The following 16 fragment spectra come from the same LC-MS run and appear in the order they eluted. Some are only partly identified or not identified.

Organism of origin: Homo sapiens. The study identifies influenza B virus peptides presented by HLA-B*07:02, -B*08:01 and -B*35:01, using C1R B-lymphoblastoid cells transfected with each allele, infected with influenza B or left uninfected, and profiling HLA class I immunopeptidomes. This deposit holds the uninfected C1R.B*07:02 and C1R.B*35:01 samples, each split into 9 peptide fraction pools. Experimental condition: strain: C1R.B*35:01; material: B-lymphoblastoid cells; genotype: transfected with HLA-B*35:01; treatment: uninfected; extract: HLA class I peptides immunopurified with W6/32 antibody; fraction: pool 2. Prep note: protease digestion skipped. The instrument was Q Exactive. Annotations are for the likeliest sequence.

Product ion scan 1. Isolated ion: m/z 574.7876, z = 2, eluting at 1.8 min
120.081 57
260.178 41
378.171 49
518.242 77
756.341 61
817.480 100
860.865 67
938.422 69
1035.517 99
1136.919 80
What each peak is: none made
Likeliest peptide: none found

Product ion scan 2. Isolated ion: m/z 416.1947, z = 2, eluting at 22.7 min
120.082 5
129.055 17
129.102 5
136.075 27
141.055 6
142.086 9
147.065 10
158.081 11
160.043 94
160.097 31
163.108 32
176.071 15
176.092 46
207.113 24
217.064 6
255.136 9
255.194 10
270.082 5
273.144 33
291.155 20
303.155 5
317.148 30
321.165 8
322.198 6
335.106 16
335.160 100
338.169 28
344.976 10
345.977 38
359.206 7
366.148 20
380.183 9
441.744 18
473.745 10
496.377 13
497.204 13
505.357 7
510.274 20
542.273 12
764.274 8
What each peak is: none made
Likeliest peptide: unassigned

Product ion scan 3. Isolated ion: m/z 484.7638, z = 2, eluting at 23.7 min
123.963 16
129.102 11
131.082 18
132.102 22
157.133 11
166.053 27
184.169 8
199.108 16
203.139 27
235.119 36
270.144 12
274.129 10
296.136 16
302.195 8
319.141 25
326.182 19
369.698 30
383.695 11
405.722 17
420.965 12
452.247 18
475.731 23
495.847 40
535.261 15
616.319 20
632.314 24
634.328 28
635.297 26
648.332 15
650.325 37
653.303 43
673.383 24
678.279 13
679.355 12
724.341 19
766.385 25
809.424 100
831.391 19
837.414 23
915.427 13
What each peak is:
* 809.424 = a(8)
* 653.303 = b(6)
* 203.139 = y(2)
* 635.297 = b(6)-H2O
* 766.385 = b(7)
* 673.383 = y(6)
* 837.414 = b(8)
* 132.102 = y(1)
* 131.082 = a(2)
* 405.722 = y(7)++
* 296.136 = b(3)
* 383.695 = b(7)++
Likeliest peptide: SAHNKDIAL
Conf.: 0.85
Not ruled out: -

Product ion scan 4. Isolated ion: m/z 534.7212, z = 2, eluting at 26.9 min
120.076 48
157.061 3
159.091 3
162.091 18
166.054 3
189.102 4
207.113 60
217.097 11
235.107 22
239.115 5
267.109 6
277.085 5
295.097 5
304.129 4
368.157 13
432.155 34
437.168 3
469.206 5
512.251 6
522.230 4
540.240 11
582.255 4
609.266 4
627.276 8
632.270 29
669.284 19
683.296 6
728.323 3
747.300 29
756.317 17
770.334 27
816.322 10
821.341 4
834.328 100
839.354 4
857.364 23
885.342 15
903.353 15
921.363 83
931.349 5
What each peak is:
* 834.328 = y(7)
* 921.363 = y(8)
* 207.113 = a(2)
* 432.155 = y(3)
* 747.300 = y(6)
* 632.270 = y(5)
* 770.334 = y(7)-CH4SO
* 857.364 = y(8)-CH4SO
* 235.107 = b(2)
* 903.353 = y(8)-H2O
* 368.157 = y(3)-CH4SO
* 217.097 = b(2)-H2O
* 816.322 = y(7)-H2O
* 267.109 = y(4)++
* 683.296 = y(6)-CH4SO
* 277.085 = y(2)-H2O
* 295.097 = y(2)
* 239.115 = int TH
* 469.206 = y(4)-CH4SO
* 304.129 = b(3)-H2O
* 166.054 = y(1)
* 437.168 = b(4)
Likeliest peptide: FSSDVTHEM(ox)
Conf.: 0.99
Not ruled out: -

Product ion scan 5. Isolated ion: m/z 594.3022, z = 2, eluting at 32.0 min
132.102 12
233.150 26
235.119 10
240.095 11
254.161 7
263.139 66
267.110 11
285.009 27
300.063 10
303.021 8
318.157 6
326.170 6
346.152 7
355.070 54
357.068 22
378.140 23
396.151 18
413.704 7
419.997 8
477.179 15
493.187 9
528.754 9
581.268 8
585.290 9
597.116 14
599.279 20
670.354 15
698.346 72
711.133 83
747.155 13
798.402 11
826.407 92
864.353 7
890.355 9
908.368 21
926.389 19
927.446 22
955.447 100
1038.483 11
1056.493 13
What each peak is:
* 955.447 = b(8)
* 826.407 = b(7)
* 698.346 = b(6)
* 233.150 = y(2)
* 599.279 = b(5)
* 670.354 = a(6)
* 1056.493 = b(9)
* 132.102 = y(1)
* 1038.483 = b(9)-H2O
* 528.754 = b(9)++
* 585.290 = precursor-H2O++
* 581.268 = b(5)-H2O
* 254.161 = b(2)
* 413.704 = b(7)++
Likeliest peptide: RPEESVQETL
Conf.: 0.95
Not ruled out: -

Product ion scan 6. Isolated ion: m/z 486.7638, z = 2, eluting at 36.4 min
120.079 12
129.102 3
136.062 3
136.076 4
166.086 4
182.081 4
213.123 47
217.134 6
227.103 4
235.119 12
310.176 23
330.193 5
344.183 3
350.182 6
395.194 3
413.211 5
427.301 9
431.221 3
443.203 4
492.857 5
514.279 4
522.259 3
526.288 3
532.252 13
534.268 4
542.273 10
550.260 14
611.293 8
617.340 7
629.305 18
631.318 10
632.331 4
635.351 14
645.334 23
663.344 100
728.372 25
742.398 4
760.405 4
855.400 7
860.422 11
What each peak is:
* 663.344 = b(6)
* 213.123 = y(2)
* 310.176 = y(3)
* 645.334 = b(6)-H2O
* 550.260 = b(5)
* 635.351 = a(6)
* 532.252 = b(5)-H2O
* 235.119 = b(2)
* 330.193 = b(3)-H2O
* 760.405 = b(7)
* 526.288 = int PISDL
Likeliest peptide: HPISDLPPP
Conf.: 0.85
Not ruled out: -

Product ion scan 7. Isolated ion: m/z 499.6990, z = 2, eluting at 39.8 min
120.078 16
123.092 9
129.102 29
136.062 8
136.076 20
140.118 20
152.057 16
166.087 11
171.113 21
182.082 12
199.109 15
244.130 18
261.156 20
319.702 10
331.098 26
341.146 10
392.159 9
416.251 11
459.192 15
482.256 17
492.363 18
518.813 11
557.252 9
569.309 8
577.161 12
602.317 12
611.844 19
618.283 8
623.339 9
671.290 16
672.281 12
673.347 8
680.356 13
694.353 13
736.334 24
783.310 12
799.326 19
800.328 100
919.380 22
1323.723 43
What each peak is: none made
Likeliest peptide: none found

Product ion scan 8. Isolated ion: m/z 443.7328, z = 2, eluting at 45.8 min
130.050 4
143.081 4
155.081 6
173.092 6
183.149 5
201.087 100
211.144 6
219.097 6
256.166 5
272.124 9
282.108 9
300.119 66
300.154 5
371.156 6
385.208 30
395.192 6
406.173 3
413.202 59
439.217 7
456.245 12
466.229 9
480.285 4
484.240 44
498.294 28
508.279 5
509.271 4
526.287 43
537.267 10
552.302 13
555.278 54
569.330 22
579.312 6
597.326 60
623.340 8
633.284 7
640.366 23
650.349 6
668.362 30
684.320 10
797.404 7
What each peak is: none made
Likeliest peptide: no peptide assigned

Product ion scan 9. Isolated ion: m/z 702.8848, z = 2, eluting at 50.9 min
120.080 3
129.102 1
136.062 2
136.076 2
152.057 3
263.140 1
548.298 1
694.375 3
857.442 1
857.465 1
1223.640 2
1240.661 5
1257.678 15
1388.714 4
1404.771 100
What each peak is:
* 1257.678 = y(10)
* 1240.661 = y(10)-NH3
* 120.080 = immonium F
* 694.375 = precursor-NH3++
* 857.465 = y(7)
* 548.298 = b(4)
Likeliest peptide: FPFRPRPVQNF
Conf.: 0.60
Not ruled out: -

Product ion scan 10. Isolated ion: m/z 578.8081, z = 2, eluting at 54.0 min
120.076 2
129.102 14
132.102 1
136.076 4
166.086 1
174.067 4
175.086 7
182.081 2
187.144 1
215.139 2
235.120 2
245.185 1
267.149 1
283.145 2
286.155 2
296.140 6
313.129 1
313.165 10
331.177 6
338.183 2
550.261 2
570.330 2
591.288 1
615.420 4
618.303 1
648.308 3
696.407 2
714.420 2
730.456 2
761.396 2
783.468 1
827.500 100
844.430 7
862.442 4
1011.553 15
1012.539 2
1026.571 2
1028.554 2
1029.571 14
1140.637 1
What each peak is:
* 844.430 = b(8)-H2O
* 136.076 = immonium Y
* 862.442 = b(8)
* 648.308 = b(6)
* 761.396 = b(7)
* 235.120 = b(2)
* 182.081 = y(1)
* 591.288 = b(5)
Likeliest peptide: HPDLQGITIY
Conf.: 0.90
Not ruled out: -

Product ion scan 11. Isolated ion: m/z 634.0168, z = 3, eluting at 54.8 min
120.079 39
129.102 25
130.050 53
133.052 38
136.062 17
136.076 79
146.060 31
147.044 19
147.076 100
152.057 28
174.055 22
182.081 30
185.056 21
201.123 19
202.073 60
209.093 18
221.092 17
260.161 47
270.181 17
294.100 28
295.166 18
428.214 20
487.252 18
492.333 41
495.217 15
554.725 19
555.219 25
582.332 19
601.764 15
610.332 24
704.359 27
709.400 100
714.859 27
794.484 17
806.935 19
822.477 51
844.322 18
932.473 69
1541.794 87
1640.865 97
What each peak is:
* 147.076 = y(1)
* 709.400 = int PRENIV
* 1640.865 = b(14)
* 1541.794 = b(13)
* 136.076 = immonium Y
* 932.473 = b(8)
* 130.050 = y(1)-NH3
* 260.161 = y(2)
* 704.359 = b(6)
* 714.859 = b(12)++
* 610.332 = int PRENI
* 428.214 = b(4)
Likeliest peptide: SPKDYIIDPRENIVIQ
Conf.: 0.90
Not ruled out: -

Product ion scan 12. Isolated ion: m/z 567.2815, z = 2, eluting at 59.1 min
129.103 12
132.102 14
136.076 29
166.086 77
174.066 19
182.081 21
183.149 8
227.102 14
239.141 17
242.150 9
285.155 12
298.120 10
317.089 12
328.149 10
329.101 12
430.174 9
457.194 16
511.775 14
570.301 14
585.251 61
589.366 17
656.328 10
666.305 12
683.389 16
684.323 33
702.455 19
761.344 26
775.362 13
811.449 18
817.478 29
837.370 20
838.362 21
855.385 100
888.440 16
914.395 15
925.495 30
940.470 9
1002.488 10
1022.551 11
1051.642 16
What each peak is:
* 855.385 = b(8)
* 166.086 = y(1)
* 585.251 = b(5)
* 684.323 = b(6)
* 838.362 = b(8)-NH3
* 837.370 = b(8)-H2O
* 457.194 = b(4)
* 227.102 = b(2)
* 285.155 = int NGL
* 666.305 = b(6)-H2O
* 328.149 = b(3)
* 656.328 = a(6)
Likeliest peptide: PETEQVNGLF
Conf.: 0.98
Not ruled out: -

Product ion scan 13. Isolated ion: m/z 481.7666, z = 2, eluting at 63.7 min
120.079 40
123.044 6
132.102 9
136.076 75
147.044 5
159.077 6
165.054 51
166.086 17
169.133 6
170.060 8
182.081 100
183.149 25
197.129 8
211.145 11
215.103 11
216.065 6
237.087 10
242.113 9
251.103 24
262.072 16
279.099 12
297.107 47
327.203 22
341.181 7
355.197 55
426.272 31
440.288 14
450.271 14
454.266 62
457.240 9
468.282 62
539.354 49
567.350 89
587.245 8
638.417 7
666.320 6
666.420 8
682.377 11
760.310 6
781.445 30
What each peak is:
* 182.081 = y(1)
* 567.350 = b(6)
* 136.076 = immonium Y
* 454.266 = b(5)
* 468.282 = int PSGLI
* 355.197 = int PSGL
* 539.354 = a(6)
* 297.107 = y(2)
* 426.272 = a(5)
* 781.445 = b(8)
* 279.099 = y(2)-H2O
* 215.103 = int VD
* 242.113 = int PSG
* 197.129 = b(2)
* 666.420 = b(7)
* 341.181 = b(4)
* 169.133 = a(2)
Likeliest peptide: VPSGLIVDY
Conf.: 0.99
Not ruled out: -

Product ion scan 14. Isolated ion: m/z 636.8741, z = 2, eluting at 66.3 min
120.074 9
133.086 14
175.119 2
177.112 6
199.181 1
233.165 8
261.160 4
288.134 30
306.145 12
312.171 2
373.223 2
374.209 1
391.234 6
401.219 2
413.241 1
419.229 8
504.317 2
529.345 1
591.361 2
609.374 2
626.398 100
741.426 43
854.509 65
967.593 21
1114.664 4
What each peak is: none made
Likeliest peptide: unassigned

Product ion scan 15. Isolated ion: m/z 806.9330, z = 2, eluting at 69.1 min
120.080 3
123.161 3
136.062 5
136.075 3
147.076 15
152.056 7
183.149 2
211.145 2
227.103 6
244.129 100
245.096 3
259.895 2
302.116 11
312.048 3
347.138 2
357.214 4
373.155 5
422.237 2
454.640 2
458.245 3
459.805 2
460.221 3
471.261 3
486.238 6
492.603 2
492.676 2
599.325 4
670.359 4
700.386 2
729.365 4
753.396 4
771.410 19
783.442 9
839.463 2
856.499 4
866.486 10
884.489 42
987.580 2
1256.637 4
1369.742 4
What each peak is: none made
Likeliest peptide: none found

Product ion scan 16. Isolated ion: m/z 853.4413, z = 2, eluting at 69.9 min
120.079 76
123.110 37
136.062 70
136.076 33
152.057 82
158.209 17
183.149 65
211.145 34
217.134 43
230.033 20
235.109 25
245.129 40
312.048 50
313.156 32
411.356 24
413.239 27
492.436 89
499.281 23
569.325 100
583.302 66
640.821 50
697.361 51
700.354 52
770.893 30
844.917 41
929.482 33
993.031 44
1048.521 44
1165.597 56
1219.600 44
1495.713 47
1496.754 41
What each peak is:
* 120.079 = immonium F
* 583.302 = b(10)++
* 183.149 = a(2)
* 1165.597 = b(10)
* 697.361 = b(12)++
* 1495.713 = y(12)
* 1048.521 = b(9)-H2O
* 1219.600 = y(10)
* 217.134 = int PF-CO
* 844.917 = precursor-NH3++
* 245.129 = int PF
* 211.145 = b(2)
* 929.482 = b(8)
* 313.156 = y(2)
* 770.893 = b(13)++
Likeliest peptide: LPFEAENKHVIDFF
Conf.: 0.90
Not ruled out: -